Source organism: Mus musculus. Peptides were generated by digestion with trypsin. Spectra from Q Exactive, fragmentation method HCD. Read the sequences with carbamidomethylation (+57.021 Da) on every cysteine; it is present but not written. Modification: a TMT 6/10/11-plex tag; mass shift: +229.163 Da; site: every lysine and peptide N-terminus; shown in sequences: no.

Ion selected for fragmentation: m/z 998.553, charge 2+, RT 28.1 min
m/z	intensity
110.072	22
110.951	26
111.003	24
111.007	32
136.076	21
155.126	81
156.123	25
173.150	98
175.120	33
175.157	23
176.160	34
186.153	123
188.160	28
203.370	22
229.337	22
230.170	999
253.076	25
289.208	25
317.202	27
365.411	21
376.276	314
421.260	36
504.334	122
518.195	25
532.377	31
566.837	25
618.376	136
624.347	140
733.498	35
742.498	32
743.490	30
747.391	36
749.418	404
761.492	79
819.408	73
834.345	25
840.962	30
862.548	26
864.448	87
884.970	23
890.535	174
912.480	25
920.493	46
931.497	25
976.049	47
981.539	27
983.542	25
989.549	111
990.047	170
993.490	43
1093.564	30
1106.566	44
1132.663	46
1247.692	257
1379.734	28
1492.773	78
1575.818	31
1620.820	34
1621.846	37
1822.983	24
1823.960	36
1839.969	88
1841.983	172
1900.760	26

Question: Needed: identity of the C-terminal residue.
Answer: Lysine, symbol K.

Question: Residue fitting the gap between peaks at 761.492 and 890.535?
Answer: Gap: 129.043 | Match: glutamate (E) | Residue mass: 129.043

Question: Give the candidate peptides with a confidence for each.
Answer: SSKELEDMNQK
Reliability: 99%

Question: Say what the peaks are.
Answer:
230.170 cleaved tag
749.418 y4
376.276 y1
1247.692 b7
890.535 b4
990.047 precursor-NH3++
624.347 b7++
618.376 y3
504.334 y2
989.549 precursor-H2O++
864.448 y5
761.492 b3
1492.773 b9
1132.663 b6
1106.566 y7
993.490 y6
733.498 a3
1620.820 b10
317.202 b1
289.208 a1
566.837 b6++

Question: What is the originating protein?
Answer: Troponin I, fast skeletal muscle (Tnni2, P13412), residues 89 to 99.

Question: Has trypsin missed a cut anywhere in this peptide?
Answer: The chain stayed uncut after K3, which makes 1.